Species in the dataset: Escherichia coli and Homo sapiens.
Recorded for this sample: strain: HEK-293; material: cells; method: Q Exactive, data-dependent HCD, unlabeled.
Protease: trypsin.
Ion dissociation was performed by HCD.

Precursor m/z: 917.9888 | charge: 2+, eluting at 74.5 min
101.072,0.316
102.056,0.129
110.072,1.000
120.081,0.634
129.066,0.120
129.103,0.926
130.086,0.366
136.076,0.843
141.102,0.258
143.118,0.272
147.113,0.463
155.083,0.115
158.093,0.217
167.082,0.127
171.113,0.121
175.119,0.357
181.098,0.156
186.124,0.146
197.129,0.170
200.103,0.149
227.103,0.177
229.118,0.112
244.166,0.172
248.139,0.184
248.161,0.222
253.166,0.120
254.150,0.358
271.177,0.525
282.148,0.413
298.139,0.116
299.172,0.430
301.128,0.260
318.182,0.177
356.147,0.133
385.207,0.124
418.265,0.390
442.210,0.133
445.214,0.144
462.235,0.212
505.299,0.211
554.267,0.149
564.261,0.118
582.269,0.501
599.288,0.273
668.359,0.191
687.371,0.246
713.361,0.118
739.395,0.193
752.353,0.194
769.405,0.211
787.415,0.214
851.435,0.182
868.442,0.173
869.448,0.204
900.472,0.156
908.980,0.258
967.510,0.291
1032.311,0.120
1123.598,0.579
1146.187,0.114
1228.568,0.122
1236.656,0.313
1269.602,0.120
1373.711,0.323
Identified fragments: H immonium at 110.072 | y1-H2O at 129.103 | Y immonium at 136.076 | y11 at 1123.598 | a2 at 271.177 | b4-NH3 at 582.269 | y1 at 147.113 | b2 at 299.172 | b2-NH3 at 282.148 | y4 at 418.265 | y1-NH3 at 130.086 | Q immonium at 101.072 | y9 at 967.510 | b4 at 599.288 | internal-LG-CO at 143.118 | internal-YH at 301.128 | p-H2O(2+) at 908.980 | y13(2+) at 687.371 | y2 at 248.161 | a1 at 158.093 | b3 at 462.235 | y5 at 505.299 | b6 at 769.405 | y7 at 739.395 | y6 at 668.359 | b7-NH3 at 851.435 | y8 at 868.442 | b3-NH3 at 445.214 | E immonium at 102.056 | internal-GVVE at 385.207 | internal-LG at 171.113 | internal-VE at 229.118
Peptide call: (cam)-QLYHLGVVEAYSGLTK (confidence 65%)